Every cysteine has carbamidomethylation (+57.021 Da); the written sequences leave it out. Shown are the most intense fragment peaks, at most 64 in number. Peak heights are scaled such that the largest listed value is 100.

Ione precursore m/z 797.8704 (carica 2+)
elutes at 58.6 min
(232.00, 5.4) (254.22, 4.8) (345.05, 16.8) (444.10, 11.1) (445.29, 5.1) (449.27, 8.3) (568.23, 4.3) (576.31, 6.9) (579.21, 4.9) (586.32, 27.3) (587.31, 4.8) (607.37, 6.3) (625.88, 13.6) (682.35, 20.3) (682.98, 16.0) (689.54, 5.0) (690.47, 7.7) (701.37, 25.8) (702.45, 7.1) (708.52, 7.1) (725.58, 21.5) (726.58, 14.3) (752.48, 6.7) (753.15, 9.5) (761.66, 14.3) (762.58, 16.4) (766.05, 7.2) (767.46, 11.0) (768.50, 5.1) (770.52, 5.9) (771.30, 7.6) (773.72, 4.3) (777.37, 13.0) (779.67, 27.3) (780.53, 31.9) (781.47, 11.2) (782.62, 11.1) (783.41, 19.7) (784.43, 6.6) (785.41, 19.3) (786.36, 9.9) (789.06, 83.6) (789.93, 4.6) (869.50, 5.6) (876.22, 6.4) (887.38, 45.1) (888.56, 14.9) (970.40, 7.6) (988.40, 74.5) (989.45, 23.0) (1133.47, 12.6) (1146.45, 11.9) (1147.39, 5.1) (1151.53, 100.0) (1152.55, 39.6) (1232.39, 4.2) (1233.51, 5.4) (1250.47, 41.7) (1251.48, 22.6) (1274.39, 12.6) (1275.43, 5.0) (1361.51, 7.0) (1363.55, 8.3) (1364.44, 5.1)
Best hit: ACIVYTWDHQSSK
Match probability: 0.99
Alternatives: none found
Mods: only the fixed ones
Calculated mass: 1593.7246 Da
Error: +1.0 ppm
Measured neutral mass: 1593.726 Da
Residues whose order the peaks leave open: Q10-S11, S12-K13
Assigned peaks: 232.00 b2, 345.05 b3, 444.10 b4 or y7²⁺, 449.27 y4, 568.23 y5-H2O, 576.31 y9²⁺, 579.21 a5, 586.32 y5, 587.31 y5 iso1, 607.37 b5, 625.88 y10²⁺, 682.35 y11²⁺, 701.37 y6, 702.45 y6 iso1, 708.52 b6, 762.58 y12²⁺, 789.06 prec-H2O²⁺, 869.50 y7-H2O, 887.38 y7, 888.56 y7 iso1, 970.40 y8-H2O, 988.40 y8, 989.45 y8 iso1, 1133.47 y9-H2O, 1146.45 b9, 1147.39 b9 iso1, 1151.53 y9, 1152.55 y9 iso1, 1233.51 y10-NH3, 1250.47 y10, 1251.48 y10 iso1, 1361.51 b11, 1363.55 y11, 1364.44 y11 iso1

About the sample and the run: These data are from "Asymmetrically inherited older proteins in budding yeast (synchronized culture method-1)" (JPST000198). This one is from Saccharomyces cerevisiae. Conditions of this sample: material: daughter cells; treatment: alpha-factor synchronization; time: one cell cycle after G1 release; fraction: fraction 16. Digested with trypsin. Note that the instrument was LTQ Orbitrap. Fragment tolerance: 0.5 m/z.